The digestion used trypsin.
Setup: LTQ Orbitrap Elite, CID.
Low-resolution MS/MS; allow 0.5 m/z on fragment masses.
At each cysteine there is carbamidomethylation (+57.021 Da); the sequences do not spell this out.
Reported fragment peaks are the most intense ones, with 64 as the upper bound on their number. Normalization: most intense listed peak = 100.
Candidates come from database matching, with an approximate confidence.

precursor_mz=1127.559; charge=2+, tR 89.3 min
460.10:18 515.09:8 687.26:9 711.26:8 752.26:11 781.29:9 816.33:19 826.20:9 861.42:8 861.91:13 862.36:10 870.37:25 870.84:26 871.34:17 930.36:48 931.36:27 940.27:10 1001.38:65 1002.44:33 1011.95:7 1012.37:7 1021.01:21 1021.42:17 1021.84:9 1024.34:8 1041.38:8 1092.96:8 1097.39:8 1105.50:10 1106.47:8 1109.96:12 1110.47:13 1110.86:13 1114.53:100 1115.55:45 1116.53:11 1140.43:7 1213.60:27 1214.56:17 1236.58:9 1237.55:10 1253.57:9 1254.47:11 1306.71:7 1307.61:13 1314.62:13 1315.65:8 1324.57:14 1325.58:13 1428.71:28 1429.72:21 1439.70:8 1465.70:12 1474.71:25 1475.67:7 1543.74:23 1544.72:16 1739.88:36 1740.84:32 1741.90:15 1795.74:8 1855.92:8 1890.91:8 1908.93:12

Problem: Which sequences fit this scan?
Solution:
1. VNWDPVDNTVLANEQVIDGR: 99%

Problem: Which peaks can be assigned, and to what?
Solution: 460.10 y4+, 687.26 y6+, 816.33 y7+, 930.36 y8+, 1001.38 y9+, 1114.53 y10+, 1213.60 y11+, 1314.62 y12+, 1428.71 y13+, 1543.74 y14+, 1739.88 y16+, 870.84 y16++, 1021.01 y18++, 515.09 b4+, 711.26 b6+, 826.20 b7+, 940.27 b8+, 1041.38 b9+, 1140.43 b10+, 1253.57 b11+, 1324.57 b12+, 1097.39 y10-NH3+, 861.42 y16-H2O++, 1011.95 y18-H2O++, 1024.34 b9-NH3+, 1236.58 b11-NH3+, 1306.71 b12-H2O+, 1307.61 b12-NH3+, 1890.91 b17-NH3+, 931.36 y8+ iso1, 1002.44 y9+ iso1, 1115.55 y10+ iso1, 1214.56 y11+ iso1, 1315.65 y12+ iso1, 1325.58 b12+ iso1, 1429.72 y13+ iso1, 1544.72 y14+ iso1, 1740.84 y16+ iso1

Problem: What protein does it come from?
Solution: Leucine--tRNA ligase (leuS, B5ZV40, Rhizobium leguminosarum), residues 157 to 176; number of other genes with the same peptide: 1.